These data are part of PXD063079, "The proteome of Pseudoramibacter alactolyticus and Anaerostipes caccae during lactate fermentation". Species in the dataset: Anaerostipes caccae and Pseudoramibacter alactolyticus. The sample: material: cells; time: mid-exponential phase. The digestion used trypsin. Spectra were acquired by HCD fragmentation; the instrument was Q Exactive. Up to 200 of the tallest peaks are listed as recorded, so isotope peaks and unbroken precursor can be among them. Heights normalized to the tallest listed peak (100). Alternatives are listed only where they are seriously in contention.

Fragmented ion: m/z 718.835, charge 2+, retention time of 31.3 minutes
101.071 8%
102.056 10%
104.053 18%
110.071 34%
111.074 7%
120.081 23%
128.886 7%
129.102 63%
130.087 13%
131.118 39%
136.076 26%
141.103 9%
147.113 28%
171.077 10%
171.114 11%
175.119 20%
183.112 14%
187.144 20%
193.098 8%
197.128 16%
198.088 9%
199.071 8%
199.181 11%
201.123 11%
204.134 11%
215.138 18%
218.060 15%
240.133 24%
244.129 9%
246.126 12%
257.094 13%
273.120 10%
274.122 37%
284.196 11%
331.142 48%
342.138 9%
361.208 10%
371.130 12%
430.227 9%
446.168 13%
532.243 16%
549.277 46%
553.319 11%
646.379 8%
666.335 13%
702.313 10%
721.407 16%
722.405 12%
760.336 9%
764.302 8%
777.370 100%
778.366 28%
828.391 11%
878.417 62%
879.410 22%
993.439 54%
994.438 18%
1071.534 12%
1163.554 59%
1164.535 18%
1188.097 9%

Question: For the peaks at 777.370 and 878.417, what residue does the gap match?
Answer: The difference is 101.047, which corresponds to threonine (T), residue mass 101.048.

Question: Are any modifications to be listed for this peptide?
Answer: Yes, it is modified: carbamidomethylation on C2.

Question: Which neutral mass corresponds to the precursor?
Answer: Mass (neutral) 1435.655 Da, computed as (m/z − 1.00728) × 2.

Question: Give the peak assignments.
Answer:
- 175.119: y1
- 549.277: y4
- 777.370: y6
- 878.417: y7
- 993.439: y8
- 1163.554: y10
- 274.122: b2
- 331.142: b3
- 760.336: y6-NH3
- 246.126: a2
- 171.114: internal GL
- 218.060: internal C(cam)G
- 446.168: internal C(cam)GLD
- 104.053: M immonium
- 136.076: Y immonium
- 994.438: y8 iso1

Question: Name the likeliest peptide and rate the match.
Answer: {"LC(cam)GLDTPMPYNR": "99%"}

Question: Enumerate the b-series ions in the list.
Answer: b2 and b3.

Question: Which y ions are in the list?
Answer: y1, y4, y6, y7, y8 and y10.

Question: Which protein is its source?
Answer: Transketolase, C-terminal domain protein (HMP0721_0061, E6MDH9, Pseudoramibacter alactolyticus), residues 289 to 300.